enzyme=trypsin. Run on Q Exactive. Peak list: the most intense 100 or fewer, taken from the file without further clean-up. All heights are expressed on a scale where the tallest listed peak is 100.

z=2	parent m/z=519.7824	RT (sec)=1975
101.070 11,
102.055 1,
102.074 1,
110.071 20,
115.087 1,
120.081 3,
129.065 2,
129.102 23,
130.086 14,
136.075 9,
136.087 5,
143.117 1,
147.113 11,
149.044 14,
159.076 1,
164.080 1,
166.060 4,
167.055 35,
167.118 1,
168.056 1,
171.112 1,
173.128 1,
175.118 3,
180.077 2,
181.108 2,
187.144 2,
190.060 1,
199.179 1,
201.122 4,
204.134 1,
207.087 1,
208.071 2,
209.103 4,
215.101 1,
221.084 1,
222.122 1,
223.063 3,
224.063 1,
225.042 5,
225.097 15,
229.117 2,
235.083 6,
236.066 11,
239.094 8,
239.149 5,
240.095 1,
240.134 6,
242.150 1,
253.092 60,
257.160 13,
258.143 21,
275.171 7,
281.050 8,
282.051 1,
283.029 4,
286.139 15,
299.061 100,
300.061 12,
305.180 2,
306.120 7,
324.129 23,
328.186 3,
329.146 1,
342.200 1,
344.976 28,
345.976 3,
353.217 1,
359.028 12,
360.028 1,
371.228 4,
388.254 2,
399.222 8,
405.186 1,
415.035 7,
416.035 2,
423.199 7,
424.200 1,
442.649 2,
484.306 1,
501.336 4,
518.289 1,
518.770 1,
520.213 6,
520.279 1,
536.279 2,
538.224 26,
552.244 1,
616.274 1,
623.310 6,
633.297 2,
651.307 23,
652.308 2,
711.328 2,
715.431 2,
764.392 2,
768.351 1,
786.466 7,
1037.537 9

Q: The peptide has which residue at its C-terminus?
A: Residue: lysine (K).

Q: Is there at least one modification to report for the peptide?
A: No reportable modification.

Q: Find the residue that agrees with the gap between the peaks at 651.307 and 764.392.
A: Observed 113.085, residue mass 113.084, matched to leucine or isoleucine (L/I).

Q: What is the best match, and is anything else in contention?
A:
  AVEHDVLQK [98%]

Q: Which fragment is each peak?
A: 101.070 is imm Q, 102.055 is imm E, 102.074 is imm Q 13C, 110.071 is imm H, 129.102 is y1-18, 130.086 is y1-17, 143.117 is a2, 147.113 is y1, 171.112 is b2, 257.160 is y2-18, 258.143 is y2-17, 275.171 is y2, 371.228 is y3-17, 388.254 is y3, 552.244 is b5, 623.310 is a6, 633.297 is b6-18, 651.307 is b6, 652.308 is b6 13C, 764.392 is b7

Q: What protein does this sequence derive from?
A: Lipoprotein releasing system, permease (TPE_1970, S6A8U6, Treponema pedis), residues 113 to 121.

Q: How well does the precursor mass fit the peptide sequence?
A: The calculated m/z equals 519.7826; accordingly, the error equals -0.3 ppm.

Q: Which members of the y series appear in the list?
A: y1, y2 and y3.

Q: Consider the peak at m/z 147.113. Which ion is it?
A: m/z 147.113 is assigned as y1, that is, the last residue (K), charge 1+.